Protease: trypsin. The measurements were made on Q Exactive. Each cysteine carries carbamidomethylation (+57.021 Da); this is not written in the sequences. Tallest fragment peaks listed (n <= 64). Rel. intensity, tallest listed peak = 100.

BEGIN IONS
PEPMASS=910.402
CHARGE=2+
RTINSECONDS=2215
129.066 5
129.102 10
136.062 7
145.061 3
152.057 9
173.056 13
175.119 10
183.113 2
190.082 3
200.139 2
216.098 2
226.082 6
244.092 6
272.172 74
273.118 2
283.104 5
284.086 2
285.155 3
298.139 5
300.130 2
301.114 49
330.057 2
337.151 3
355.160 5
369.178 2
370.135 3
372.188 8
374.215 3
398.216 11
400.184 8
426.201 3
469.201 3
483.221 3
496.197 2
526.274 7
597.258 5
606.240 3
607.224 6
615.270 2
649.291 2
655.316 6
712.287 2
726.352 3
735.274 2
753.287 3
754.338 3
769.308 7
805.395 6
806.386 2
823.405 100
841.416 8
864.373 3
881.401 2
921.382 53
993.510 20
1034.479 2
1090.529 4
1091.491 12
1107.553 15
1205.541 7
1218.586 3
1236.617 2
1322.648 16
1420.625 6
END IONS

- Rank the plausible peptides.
  - GDQVSQNGLPAEQGS[+79.9663]PR [99%]

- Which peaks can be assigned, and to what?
  175.12 y(1)
272.17 y(2)
496.20 y(4)
753.29 y(6)
921.38 y(8)
1034.48 y(9)
1091.49 y(10)
1205.54 y(11)
1420.63 y(13)
173.06 b(2)
301.11 b(3)
400.18 b(4)
615.27 b(6)
398.22 y(4)-H3PO4
526.27 y(5)-H3PO4
606.24 y(5)-H2O
607.22 y(5)-NH3
655.32 y(6)-H3PO4
735.27 y(6)-H2O
726.35 y(7)-H3PO4
823.41 y(8)-H3PO4
993.51 y(10)-H3PO4
1107.55 y(11)-H3PO4
1322.65 y(13)-H3PO4
283.10 b(3)-H2O
284.09 b(3)-NH3
469.20 b(5)-H2O
597.26 b(6)-H2O
712.29 b(7)-NH3
769.31 b(8)-NH3
881.40 b(9)-H2O
145.06 a(2)
273.12 a(3)
372.19 a(4)
216.10 int. SQ
244.09 int. DQ
285.16 int. NGL
298.14 int. PAE
300.13 int. QNG
426.20 int. PAEQ
483.22 int. PAEQG

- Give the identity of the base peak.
  Assignment for m/z 823.405: y(8)-H3PO4, i.e. the last 8 residues (PAEQGSPR), charge 1+ after loss of phosphoric acid.